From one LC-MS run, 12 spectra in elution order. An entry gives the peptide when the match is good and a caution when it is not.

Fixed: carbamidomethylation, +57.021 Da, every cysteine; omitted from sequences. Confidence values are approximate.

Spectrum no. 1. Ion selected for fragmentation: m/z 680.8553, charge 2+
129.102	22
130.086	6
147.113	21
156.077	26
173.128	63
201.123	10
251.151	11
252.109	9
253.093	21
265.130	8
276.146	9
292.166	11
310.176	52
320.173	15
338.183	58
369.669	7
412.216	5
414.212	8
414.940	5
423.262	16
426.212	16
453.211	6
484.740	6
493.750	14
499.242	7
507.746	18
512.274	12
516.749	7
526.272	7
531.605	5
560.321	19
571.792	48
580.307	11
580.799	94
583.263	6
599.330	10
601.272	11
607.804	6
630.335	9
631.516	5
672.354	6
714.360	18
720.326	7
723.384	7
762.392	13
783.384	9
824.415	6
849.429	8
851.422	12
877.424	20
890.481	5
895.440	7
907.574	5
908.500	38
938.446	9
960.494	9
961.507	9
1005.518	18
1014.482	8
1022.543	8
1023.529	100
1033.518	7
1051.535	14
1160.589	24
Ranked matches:
1. TVHN[Deamidated]GKYHLYK [99%]
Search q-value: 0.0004 | Protein match: VWFA domain-containing protein (Fjoh_2058, A5FI82)
Peak annotations:
129.102	22	y1-18
130.086	6	y1-17
147.113	21	y1
156.077	26	?
173.128	63	a2
201.123	10	b2
251.151	11	int HL
252.109	9	?
253.093	21	int HN[Deamidated]
265.130	8	?
276.146	9	?
292.166	11	y2-18
310.176	52	y2
320.173	15	b3-18
338.183	58	b3
369.669	7	?
412.216	5	?
414.212	8	int YHL
414.940	5	?
423.262	16	y3
426.212	16	?
453.211	6	b4
484.740	6	?
493.750	14	?
499.242	7	?
507.746	18	?
512.274	12	y8^2
516.749	7	?
526.272	7	b9^2
531.605	5	?
560.321	19	y4
571.792	48	?
580.307	11	?
580.799	94	y9^2
583.263	6	?
599.330	10	?
601.272	11	?
607.804	6	b10^2
630.335	9	y10^2
631.516	5	?
672.354	6	?
714.360	18	?
720.326	7	?
723.384	7	y5
762.392	13	?
783.384	9	b7-18
824.415	6	?
849.429	8	?
851.422	12	?
877.424	20	?
890.481	5	?
895.440	7	?
907.574	5	?
908.500	38	y7
938.446	9	b8
960.494	9	?
961.507	9	?
1005.518	18	?
1014.482	8	?
1022.543	8	?
1023.529	100	y8
1033.518	7	b9-18
1051.535	14	b9
1160.589	24	y9

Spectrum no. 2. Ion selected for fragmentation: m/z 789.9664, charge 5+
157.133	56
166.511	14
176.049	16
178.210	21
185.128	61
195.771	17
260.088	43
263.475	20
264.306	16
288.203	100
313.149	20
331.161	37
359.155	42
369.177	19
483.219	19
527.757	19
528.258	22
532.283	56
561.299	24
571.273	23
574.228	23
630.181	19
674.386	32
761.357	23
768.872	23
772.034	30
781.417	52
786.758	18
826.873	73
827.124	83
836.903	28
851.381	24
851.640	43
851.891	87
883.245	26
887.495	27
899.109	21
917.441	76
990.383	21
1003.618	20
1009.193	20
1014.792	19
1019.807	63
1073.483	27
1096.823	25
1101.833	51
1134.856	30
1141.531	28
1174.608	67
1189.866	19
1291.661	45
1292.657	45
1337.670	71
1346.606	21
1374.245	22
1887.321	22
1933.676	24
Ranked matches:
1. LASDGVVSCGFCHIQANAFTHHGHTVSHGVNDAQGTR as its M+1 isotope [85%]
2. LASDGVVSCGFCHIQAN[Deamidated]AFTHHGHTVSHGVNDAQGTR [5%]
The 1 Da shift has two readings: isotope or deamidation.
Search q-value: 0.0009 | Protein match: Cytochrome-c peroxidase (Fjoh_5007, A5F9V9)
Peak annotations (best match):
157.133	56	a2
166.511	14	?
176.049	16	?
178.210	21	?
185.128	61	b2
195.771	17	?
260.088	43	int SDG
263.475	20	?
264.306	16	?
288.203	100	?
313.149	20	?
331.161	37	?
359.155	42	int SDGV
369.177	19	b4-18
483.219	19	?
527.757	19	y10^2
528.258	22	y10^2 iso1
532.283	56	y5
561.299	24	?
571.273	23	y11^2
574.228	23	?
630.181	19	?
674.386	32	?
761.357	23	y7
768.872	23	?
772.034	30	y22^3
781.417	52	?
786.758	18	?
826.873	73	?
827.124	83	?
836.903	28	y16^2
851.381	24	?
851.640	43	?
851.891	87	b16^2
883.245	26	?
887.495	27	?
899.109	21	?
917.441	76	y9
990.383	21	?
1003.618	20	?
1009.193	20	?
1014.792	19	?
1019.807	63	?
1073.483	27	?
1096.823	25	?
1101.833	51	y30^3
1134.856	30	y31^3
1141.531	28	y11
1174.608	67	?
1189.866	19	?
1291.661	45	?
1292.657	45	?
1337.670	71	?
1346.606	21	?
1374.245	22	?
1887.321	22	?
1933.676	24	?

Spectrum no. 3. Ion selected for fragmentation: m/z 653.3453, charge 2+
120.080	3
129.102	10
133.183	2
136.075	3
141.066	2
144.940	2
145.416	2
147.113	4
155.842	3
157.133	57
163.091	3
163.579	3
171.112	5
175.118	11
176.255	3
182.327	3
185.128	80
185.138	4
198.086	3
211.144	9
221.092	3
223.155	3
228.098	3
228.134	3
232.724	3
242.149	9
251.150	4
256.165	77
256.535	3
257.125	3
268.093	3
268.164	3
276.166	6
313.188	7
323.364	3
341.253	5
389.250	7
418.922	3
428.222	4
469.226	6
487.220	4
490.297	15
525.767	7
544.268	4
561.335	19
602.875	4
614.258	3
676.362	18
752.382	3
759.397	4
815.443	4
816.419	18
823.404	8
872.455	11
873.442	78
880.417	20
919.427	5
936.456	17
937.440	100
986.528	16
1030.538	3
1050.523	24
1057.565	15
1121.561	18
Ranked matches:
1. ALALGGM[Oxidation]N[Deamidated]ATLTR [99%]
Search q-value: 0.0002 | Protein match: Proprotein convertase, P (Fjoh_0798, A5FLU4)
Peak annotations:
120.080	3	?
129.102	10	?
133.183	2	?
136.075	3	?
141.066	2	?
144.940	2	?
145.416	2	?
147.113	4	?
155.842	3	?
157.133	57	a2
163.091	3	?
163.579	3	?
171.112	5	int LG
175.118	11	y1
176.255	3	?
182.327	3	?
185.128	80	b2
185.138	4	?
198.086	3	?
211.144	9	?
221.092	3	?
223.155	3	?
228.098	3	?
228.134	3	int LGG
232.724	3	?
242.149	9	int ALG
251.150	4	?
256.165	77	b3
256.535	3	?
257.125	3	?
268.093	3	?
268.164	3	?
276.166	6	y2
313.188	7	?
323.364	3	?
341.253	5	?
389.250	7	y3
418.922	3	?
428.222	4	?
469.226	6	y9^2
487.220	4	?
490.297	15	y4
525.767	7	y10^2
544.268	4	?
561.335	19	y5
602.875	4	?
614.258	3	?
676.362	18	y6
752.382	3	?
759.397	4	y7-64
815.443	4	?
816.419	18	y8-64
823.404	8	y7
872.455	11	?
873.442	78	y9-64
880.417	20	y8
919.427	5	y9-18
936.456	17	?
937.440	100	y9
986.528	16	y10-64
1030.538	3	?
1050.523	24	y10
1057.565	15	y11-64
1121.561	18	y11

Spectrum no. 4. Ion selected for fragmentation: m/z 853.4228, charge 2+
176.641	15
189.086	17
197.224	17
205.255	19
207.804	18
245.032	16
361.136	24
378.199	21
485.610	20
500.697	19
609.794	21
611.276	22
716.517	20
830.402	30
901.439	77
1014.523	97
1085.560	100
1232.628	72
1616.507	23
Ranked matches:
1. STGDLFALASSHGVTDK [90%]
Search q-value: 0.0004 | Protein match: YD repeat-containing protein (Fjoh_3729, A5FDH8) | Termini: one end was not made by the enzyme
Peak annotations:
176.641	15	?
189.086	17	b2
197.224	17	?
205.255	19	?
207.804	18	?
245.032	16	?
361.136	24	b4
378.199	21	?
485.610	20	?
500.697	19	?
609.794	21	?
611.276	22	?
716.517	20	?
830.402	30	y8
901.439	77	y9
1014.523	97	y10
1085.560	100	y11
1232.628	72	y12
1616.507	23	?

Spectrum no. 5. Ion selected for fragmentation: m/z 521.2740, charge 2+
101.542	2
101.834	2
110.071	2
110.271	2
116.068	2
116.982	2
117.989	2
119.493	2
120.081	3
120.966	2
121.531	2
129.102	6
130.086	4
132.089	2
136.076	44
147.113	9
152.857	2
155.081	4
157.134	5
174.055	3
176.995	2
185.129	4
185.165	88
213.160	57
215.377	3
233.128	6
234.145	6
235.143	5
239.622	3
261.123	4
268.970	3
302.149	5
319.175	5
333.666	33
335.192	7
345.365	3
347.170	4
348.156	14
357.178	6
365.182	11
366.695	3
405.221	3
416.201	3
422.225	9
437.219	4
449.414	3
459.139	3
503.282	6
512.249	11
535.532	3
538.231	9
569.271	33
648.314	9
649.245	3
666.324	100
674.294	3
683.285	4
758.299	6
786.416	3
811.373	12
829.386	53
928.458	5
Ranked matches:
1. IVYPGFW[Dioxidation]K [90%]
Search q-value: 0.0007 | Protein match: RagB/SusD domain protein (Fjoh_3881, A5FD24)
Peak annotations:
101.542	2	?
101.834	2	?
110.071	2	?
110.271	2	?
116.068	2	?
116.982	2	?
117.989	2	?
119.493	2	?
120.081	3	immonium F
120.966	2	?
121.531	2	?
129.102	6	y1-18
130.086	4	y1-17
132.089	2	?
136.076	44	immonium Y
147.113	9	y1
152.857	2	?
155.081	4	int PG
157.134	5	?
174.055	3	?
176.995	2	?
185.129	4	?
185.165	88	a2
213.160	57	b2
215.377	3	?
233.128	6	int YP-28
234.145	6	?
235.143	5	?
239.622	3	?
261.123	4	int YP
268.970	3	?
302.149	5	int PGF
319.175	5	?
333.666	33	y5^2
335.192	7	?
345.365	3	?
347.170	4	y2-18
348.156	14	y2-17
357.178	6	?
365.182	11	y2
366.695	3	?
405.221	3	?
416.201	3	?
422.225	9	?
437.219	4	?
449.414	3	?
459.139	3	?
503.282	6	?
512.249	11	y3
535.532	3	?
538.231	9	?
569.271	33	y4
648.314	9	?
649.245	3	?
666.324	100	y5
674.294	3	?
683.285	4	?
758.299	6	?
786.416	3	?
811.373	12	?
829.386	53	y6
928.458	5	y7

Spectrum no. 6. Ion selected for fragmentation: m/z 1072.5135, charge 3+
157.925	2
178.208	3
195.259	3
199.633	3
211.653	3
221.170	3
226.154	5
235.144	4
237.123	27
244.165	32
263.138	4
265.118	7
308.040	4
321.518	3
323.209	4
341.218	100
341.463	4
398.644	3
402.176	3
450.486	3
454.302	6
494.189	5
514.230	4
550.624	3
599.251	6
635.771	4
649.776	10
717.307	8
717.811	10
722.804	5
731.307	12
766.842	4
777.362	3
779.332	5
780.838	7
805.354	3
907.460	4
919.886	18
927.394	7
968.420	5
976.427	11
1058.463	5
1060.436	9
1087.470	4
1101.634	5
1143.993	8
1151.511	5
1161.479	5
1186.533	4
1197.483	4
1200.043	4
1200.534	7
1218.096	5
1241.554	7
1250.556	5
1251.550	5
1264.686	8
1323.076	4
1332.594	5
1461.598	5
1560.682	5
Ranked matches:
1. TYNN[Deamidated]GEKHDTHYVYDIYGNLTYVIPPK [90%]
2. TYN[Deamidated]NGEKHDTHYVYDIYGNLTYVIPPK [10%]
Localization is not certain.
Peak annotations (best match):
157.925	2	?
178.208	3	?
195.259	3	?
199.633	3	?
211.653	3	?
221.170	3	?
226.154	5	y2-18
235.144	4	int YV-28
237.123	27	a2
244.165	32	y2
263.138	4	int YV
265.118	7	b2
308.040	4	?
321.518	3	?
323.209	4	y3-18
341.218	100	y3
341.463	4	?
398.644	3	?
402.176	3	int THY
450.486	3	?
454.302	6	y4
494.189	5	b4
514.230	4	?
550.624	3	?
599.251	6	?
635.771	4	?
649.776	10	b11^2
717.307	8	?
717.811	10	?
722.804	5	?
731.307	12	b12^2
766.842	4	?
777.362	3	?
779.332	5	?
780.838	7	b13^2
805.354	3	?
907.460	4	?
919.886	18	b15^2
927.394	7	b8-18
968.420	5	?
976.427	11	b16^2
1058.463	5	?
1060.436	9	b9
1087.470	4	?
1101.634	5	y10
1143.993	8	?
1151.511	5	?
1161.479	5	b10
1186.533	4	?
1197.483	4	?
1200.043	4	b20^2
1200.534	7	?
1218.096	5	?
1241.554	7	b21-18^2
1250.556	5	b21^2
1251.550	5	?
1264.686	8	y11
1323.076	4	b22-18^2
1332.594	5	?
1461.598	5	b12
1560.682	5	b13

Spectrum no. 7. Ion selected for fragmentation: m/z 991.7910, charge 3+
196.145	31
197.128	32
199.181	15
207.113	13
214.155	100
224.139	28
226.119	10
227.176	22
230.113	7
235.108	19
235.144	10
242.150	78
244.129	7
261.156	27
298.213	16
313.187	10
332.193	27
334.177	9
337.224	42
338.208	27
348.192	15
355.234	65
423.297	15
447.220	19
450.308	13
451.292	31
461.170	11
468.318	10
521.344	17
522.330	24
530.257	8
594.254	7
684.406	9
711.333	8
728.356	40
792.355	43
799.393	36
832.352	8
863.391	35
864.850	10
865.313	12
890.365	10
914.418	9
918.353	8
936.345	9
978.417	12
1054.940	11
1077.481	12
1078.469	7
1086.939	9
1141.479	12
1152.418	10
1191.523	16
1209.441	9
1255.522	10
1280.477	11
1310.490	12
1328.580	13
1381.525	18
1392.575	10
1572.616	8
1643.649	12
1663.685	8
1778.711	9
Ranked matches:
1. QILIAYVTGATN[Deamidated]GYDHNYDAPTM[Oxidation]DANK [75%]
Peak annotations:
196.145	31	?
197.128	32	?
199.181	15	int IL-28
207.113	13	int AY-28
214.155	100	a2
224.139	28	b2-18
226.119	10	?
227.176	22	int IL
230.113	7	int TGA
235.108	19	int AY
235.144	10	?
242.150	78	b2
244.129	7	y2-17
261.156	27	y2
298.213	16	int LIA
313.187	10	?
332.193	27	y3
334.177	9	int AYV
337.224	42	b3-18
338.208	27	b3-17
348.192	15	int IAY
355.234	65	b3
423.297	15	?
447.220	19	y4
450.308	13	b4-18
451.292	31	b4-17
461.170	11	int PTM[Oxidation]D
468.318	10	b4
521.344	17	b5-18
522.330	24	b5-17
530.257	8	y5-64
594.254	7	y5
684.406	9	b6-18
711.333	8	?
728.356	40	y7-64
792.355	43	y7
799.393	36	y8-64
832.352	8	?
863.391	35	y8
864.850	10	?
865.313	12	?
890.365	10	?
914.418	9	y9-64
918.353	8	?
936.345	9	?
978.417	12	y9
1054.940	11	y20-64^2
1077.481	12	y10-64
1078.469	7	?
1086.939	9	y20^2
1141.479	12	y10
1152.418	10	?
1191.523	16	y11-64
1209.441	9	?
1255.522	10	y11
1280.477	11	?
1310.490	12	?
1328.580	13	y12-64
1381.525	18	?
1392.575	10	y12
1572.616	8	?
1643.649	12	?
1663.685	8	y15-64
1778.711	9	y16-64

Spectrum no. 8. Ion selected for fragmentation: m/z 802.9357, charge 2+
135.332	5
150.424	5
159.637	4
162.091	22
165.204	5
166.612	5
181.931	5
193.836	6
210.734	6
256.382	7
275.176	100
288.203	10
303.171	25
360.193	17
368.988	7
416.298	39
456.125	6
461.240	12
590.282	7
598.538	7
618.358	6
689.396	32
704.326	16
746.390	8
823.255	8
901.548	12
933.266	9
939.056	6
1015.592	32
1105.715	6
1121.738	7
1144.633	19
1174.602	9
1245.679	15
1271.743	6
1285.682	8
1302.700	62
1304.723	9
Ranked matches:
1. [Delta:H(2)C(2)]-LYGTENVIASDIRK [70%]
Peak annotations:
135.332	5	?
150.424	5	?
159.637	4	?
162.091	22	?
165.204	5	?
166.612	5	?
181.931	5	?
193.836	6	?
210.734	6	?
256.382	7	?
275.176	100	a2
288.203	10	?
303.171	25	b2
360.193	17	b3
368.988	7	?
416.298	39	y3
456.125	6	?
461.240	12	b4
590.282	7	b5
598.538	7	?
618.358	6	y5
689.396	32	y6
704.326	16	b6
746.390	8	?
823.255	8	?
901.548	12	y8
933.266	9	?
939.056	6	?
1015.592	32	y9
1105.715	6	?
1121.738	7	?
1144.633	19	y10
1174.602	9	?
1245.679	15	y11
1271.743	6	?
1285.682	8	y12-17
1302.700	62	y12
1304.723	9	?

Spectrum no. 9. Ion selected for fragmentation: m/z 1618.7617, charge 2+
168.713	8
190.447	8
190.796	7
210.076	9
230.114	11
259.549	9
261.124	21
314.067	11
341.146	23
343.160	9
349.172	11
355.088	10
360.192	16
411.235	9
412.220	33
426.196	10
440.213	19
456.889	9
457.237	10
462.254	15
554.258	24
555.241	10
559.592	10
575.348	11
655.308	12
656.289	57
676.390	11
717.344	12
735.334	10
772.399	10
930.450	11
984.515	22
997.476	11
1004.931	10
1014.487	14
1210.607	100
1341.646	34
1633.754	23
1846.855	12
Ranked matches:
1. QTAGVDTPYVLEDNVYEMPEGNHTIISDK as its M+1 isotope [90%]
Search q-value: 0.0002 | Protein match: Hypothetical lipoprotein (Fjoh_0263, A5FNB9)
Peak annotations:
168.713	8	?
190.447	8	?
190.796	7	?
210.076	9	?
230.114	11	b2
259.549	9	?
261.124	21	int PY
314.067	11	?
341.146	23	b4-17
343.160	9	int AGVD
349.172	11	y3
355.088	10	?
360.192	16	int PYV
411.235	9	?
412.220	33	?
426.196	10	?
440.213	19	b5-17
456.889	9	?
457.237	10	b5
462.254	15	y4
554.258	24	b6-18
555.241	10	b6-17
559.592	10	?
575.348	11	y5
655.308	12	b7-18
656.289	57	b7-17
676.390	11	y6
717.344	12	int PYVLED
735.334	10	?
772.399	10	?
930.450	11	?
984.515	22	y9
997.476	11	?
1004.931	10	?
1014.487	14	b10-18
1210.607	100	y11
1341.646	34	y12
1633.754	23	y14
1846.855	12	y16

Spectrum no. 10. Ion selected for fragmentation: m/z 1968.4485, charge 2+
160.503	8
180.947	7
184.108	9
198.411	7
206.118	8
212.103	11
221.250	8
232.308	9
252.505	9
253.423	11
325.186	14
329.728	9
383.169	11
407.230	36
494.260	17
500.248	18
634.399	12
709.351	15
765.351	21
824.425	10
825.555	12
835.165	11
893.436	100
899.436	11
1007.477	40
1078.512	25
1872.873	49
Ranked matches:
1. TVNNAPNLLTLSISNQSANSGCSTGNLQANPSGGTSPYK as its M+1 isotope [55%]
Peak annotations:
160.503	8	?
180.947	7	?
184.108	9	int PN-28
198.411	7	?
206.118	8	?
212.103	11	int PN
221.250	8	?
232.308	9	?
252.505	9	?
253.423	11	?
325.186	14	int PNL
329.728	9	?
383.169	11	?
407.230	36	y3
494.260	17	y4
500.248	18	b5
634.399	12	?
709.351	15	y7
765.351	21	?
824.425	10	b8
825.555	12	?
835.165	11	?
893.436	100	y9
899.436	11	?
1007.477	40	y10
1078.512	25	y11
1872.873	49	?

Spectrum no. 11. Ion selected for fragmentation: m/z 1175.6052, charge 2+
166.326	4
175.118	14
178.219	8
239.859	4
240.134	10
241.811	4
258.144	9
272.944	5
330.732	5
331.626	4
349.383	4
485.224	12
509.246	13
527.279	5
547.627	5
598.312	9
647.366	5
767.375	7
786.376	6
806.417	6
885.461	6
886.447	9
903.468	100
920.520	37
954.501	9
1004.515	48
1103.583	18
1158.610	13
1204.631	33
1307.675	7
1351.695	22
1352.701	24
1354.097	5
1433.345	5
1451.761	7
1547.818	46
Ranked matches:
1. GSIVSTGSNPVFTVTPPTVGNYR [90%]
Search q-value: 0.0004 | Protein match: Two component regulator three Y domain protein (Fjoh_0602, A5FMD2) | Termini: one end was not made by the enzyme
Peak annotations:
166.326	4	?
175.118	14	y1
178.219	8	?
239.859	4	?
240.134	10	b3-18
241.811	4	?
258.144	9	b3
272.944	5	?
330.732	5	?
331.626	4	?
349.383	4	?
485.224	12	?
509.246	13	y4
527.279	5	b6-18
547.627	5	?
598.312	9	?
647.366	5	?
767.375	7	?
786.376	6	?
806.417	6	y7
885.461	6	y8-18
886.447	9	y8-17
903.468	100	y8
920.520	37	?
954.501	9	?
1004.515	48	y9
1103.583	18	y10
1158.610	13	?
1204.631	33	y11
1307.675	7	?
1351.695	22	y12
1352.701	24	y12 iso1
1354.097	5	?
1433.345	5	?
1451.761	7	?
1547.818	46	y14

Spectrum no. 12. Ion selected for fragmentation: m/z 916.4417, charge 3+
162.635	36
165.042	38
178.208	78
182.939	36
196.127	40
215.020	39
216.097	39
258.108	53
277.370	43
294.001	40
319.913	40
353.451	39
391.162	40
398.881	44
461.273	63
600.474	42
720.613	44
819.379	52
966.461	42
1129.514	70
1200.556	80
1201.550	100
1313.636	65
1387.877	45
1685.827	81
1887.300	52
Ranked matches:
1. TSSYATGPANLGNSLIAYFNEN[Deamidated]DAKK [45%]
2. TSSYATGPANLGNSLIAYFN[Deamidated]ENDAKK [10%]
Localization is not certain.
Peak annotations (best match):
162.635	36	?
165.042	38	?
178.208	78	?
182.939	36	?
196.127	40	?
215.020	39	?
216.097	39	?
258.108	53	b3-18
277.370	43	?
294.001	40	?
319.913	40	?
353.451	39	?
391.162	40	int FNE
398.881	44	?
461.273	63	y4
600.474	42	?
720.613	44	?
819.379	52	y7
966.461	42	y8
1129.514	70	y9
1200.556	80	y10
1201.550	100	y10 iso1
1313.636	65	y11
1387.877	45	?
1685.827	81	?
1887.300	52	?

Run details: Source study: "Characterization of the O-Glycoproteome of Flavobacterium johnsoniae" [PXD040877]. This sample is of Flavobacterium johnsoniae UW101 origin. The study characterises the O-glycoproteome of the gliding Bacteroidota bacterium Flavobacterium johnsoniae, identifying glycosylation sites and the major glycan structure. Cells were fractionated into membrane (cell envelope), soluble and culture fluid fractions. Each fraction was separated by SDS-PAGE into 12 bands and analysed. Sample details: strain: UW101; extract: SDS-PAGE gel bands, trypsin digest. Peptides were generated by digestion with trypsin. Note that the instrument was Orbitrap Fusion Lumos.